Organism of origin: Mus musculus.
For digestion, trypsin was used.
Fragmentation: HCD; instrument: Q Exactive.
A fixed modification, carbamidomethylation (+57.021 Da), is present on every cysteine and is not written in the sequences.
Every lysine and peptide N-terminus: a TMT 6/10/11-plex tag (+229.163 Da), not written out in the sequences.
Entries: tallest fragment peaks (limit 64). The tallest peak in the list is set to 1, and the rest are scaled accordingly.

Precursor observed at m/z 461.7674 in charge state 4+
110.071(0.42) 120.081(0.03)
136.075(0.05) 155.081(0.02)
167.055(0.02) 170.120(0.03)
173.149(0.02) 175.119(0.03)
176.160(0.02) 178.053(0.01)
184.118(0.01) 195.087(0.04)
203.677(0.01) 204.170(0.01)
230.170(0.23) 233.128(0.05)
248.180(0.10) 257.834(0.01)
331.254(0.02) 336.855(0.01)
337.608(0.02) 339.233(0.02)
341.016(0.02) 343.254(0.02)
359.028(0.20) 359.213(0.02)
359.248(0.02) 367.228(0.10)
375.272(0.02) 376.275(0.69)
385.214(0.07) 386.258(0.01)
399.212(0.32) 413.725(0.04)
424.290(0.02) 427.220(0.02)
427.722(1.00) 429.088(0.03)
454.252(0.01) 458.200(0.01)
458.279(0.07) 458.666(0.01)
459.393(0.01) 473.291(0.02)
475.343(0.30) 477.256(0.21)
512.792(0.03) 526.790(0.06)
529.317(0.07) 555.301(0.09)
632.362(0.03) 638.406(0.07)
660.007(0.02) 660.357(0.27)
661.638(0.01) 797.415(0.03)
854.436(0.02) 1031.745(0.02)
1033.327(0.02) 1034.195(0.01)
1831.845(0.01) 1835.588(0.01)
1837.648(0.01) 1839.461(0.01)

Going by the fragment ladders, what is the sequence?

A neutral mass of 1843.040 Da follows from the precursor at m/z 461.7674 with charge 4+.

The y series goes from the C-terminus, and its starting value is water plus a proton (19.018):
y1 376.275: +357.257 = K(+229.16)
y2 475.343: +99.068 = V
y3 638.406: +163.063 = Y
Whole peptide (MH+) minus the last y ion: 1205.64 = residues left unassigned

Series: b; read from: N-terminus; start: a proton (1.007):
b1 343.254: +342.247 = L/I with the terminal +229.16
b2 458.279: +115.025 = D
b3 529.317: +71.038 = A
b4 660.357: +131.040 = M
b5 797.415: +137.058 = H
b6 854.436: +57.021 = G

The complement of y 638.406 lies 352.21 from b 854.436: residues left unassigned

So far the sequence reads LDAMHG[352.21]YVK, with masses in place of the unread parts. Each L may be isoleucine.

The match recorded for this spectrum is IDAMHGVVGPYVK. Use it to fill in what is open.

352.21: VVGP, 352.211 by calculation
Calculated mass 1843.043 Da; observed 1843.040 Da.

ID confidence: near certain
Matched peaks: 376.275 = y1, 475.343 = y2, 638.406 = y3, 343.254 = b1, 458.279 = b2, 529.317 = b3, 660.357 = b4, 797.415 = b5, 399.212 = b5 2+, 854.436 = b6, 427.722 = b6 2+, 477.256 = b7 2+, 526.790 = b8 2+, 555.301 = b9 2+, 359.248 = y1-NH3, 632.362 = a4, 155.081 = int GP, 195.087 = int HG, 110.071 = imm H, 136.075 = imm Y, 230.170 = cleaved tag